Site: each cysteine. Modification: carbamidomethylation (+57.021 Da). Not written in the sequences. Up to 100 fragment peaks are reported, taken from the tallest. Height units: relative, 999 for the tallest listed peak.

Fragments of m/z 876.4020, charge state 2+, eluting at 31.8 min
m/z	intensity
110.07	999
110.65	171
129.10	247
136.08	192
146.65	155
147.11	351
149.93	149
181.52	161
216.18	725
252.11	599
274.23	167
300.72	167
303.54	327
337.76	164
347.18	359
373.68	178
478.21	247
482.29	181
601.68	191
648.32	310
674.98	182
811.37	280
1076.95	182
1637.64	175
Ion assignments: 147.11 y1+; 478.21 y4+; 648.32 y6+; 811.37 y7+; 252.11 b2+; 129.10 y1-H2O+; 347.18 b3-H2O+; 110.07 imm. H; 136.08 imm. Y
Top candidate: HNLNEFWYGIDSEK
Probability correct: 90%
Elemental formula: C80H110N20O25
Theoretical neutral mass: 1750.7951 Da
Error: -3.2 ppm
Protein match: CCT-eta (H312_02070, A0A059F060)
Residues: 448-461
Organism: Anncaliia algerae
Neutral mass: 1750.789 Da
Stretches of unproven order: H1-N2, L3-W7, G9-I10, D11-E13

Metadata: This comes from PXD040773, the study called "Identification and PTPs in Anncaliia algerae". Organism(s): Anncaliia algerae. The study sought new polar tube proteins of the microsporidian Anncaliia algerae. Polar tubes were purified from germinated spores, and their proteins were extracted in three ways (total extract, SDS extract, and sequential SDS then DTT extract) and identified by LC-MS/MS. Proteolytic enzyme: trypsin. Spectra were recorded on Q Exactive HF using HCD fragmentation.